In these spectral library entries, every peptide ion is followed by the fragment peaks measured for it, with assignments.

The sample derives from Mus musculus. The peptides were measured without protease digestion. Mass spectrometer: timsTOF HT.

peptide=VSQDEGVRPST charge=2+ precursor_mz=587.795
(110.713 85),(119.980 79),(135.867 79),(142.627 112),(148.319 73),
(199.077 238),(220.764 68),(263.227 135),(267.481 82),(268.130 314),
(302.101 423) = int(DEG),(335.205 65),(460.253 197) = y4+,(461.617 112),(470.718 97),
(486.738 444),(495.245 320),(505.688 400),(512.235 326),(518.107 94),
(523.227 400),(538.253 388) = y10++,(538.262 282),(543.246 176),(544.739 300),
(559.320 226) = y5+,(579.285 241) = prec-NH3++,(592.273 126),(616.330 209),(616.345 999) = y6+,
(627.321 291),(636.891 91),(647.311 170),(668.305 141),(676.085 188),
(699.598 76),(714.493 65),(715.332 217) = b7+,(718.779 65),(745.365 420),
(745.397 115) = y7+,(745.451 132),(754.339 135),(781.279 85),(797.254 126),
(860.403 215),(860.411 132) = y8+,(860.420 209),(860.440 167),(862.434 250),
(871.421 220),(871.432 382) = b8+,(874.412 367),(887.627 85),(945.512 103),
(971.440 167) = y9-NH3+,(988.463 129) = y9+,(988.476 97),(1009.061 71),(1030.475 85),
(1059.463 282),(1075.511 232) = y10+,(1077.501 635),(1277.559 147)
Probability correct: 99%